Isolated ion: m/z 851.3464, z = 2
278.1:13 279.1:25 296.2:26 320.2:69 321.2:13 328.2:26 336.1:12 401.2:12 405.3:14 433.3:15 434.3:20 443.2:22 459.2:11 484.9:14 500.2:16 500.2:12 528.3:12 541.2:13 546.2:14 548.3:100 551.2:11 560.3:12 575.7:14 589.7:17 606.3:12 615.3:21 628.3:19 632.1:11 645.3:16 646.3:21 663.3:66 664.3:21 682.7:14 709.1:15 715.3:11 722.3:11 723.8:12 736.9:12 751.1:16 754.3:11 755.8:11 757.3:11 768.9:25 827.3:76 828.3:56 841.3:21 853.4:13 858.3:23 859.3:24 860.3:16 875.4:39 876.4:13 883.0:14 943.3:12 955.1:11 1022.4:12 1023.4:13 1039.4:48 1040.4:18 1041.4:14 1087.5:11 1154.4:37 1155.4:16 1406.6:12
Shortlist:
1. GYVLDDPDPDDGFNY - 99%
Modified residues: none
Chemical formula: C76H100N16O29
Explained intensity: 52%
Bonds covered: 9 of 14
Source protein: Calumenin (CALU, O43852)
Protein positions: 135-149
Protein's organism: Homo sapiens
Neutral mass: 1700.678 Da
Residues the ladder does not order: G1-V3, P7-D8, P9-D10, N14-Y15
Interpreted peaks:
- y2-H2O, 278.1
- y2-NH3, 279.1
- y2, 296.2
- b3, 320.2
- a4, 405.3
- b4, 433.3
- y3, 443.2
- y4, 500.2
- b5, 548.3
- y5, 615.3
- b6-H2O, 645.3
- b6, 663.3
- b6+i, 664.3
- y7, 827.3
- b8, 875.4
- b8+i, 876.4
- y9-NH3, 1022.4
- y9, 1039.4
- y9+i, 1040.4
- b10, 1087.5
- y10, 1154.4
- y10+i, 1155.4
- b13, 1406.6

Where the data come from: Organism: Homo sapiens. Retina homogenised, reduced/alkylated, in-solution digestion with trypsin, chymotrypsin or LysC+AspN; Evosep One C18 (30 samples/day), timsTOF Pro 2, positive mode dda-PASEF. Experimental condition: material: neural retina; clinical group: healthy (no visual impairment). The sample was digested using chymotrypsin. The instrument used was timsTOF Pro 2. Fragment m/z values are accurate only to about 0.5.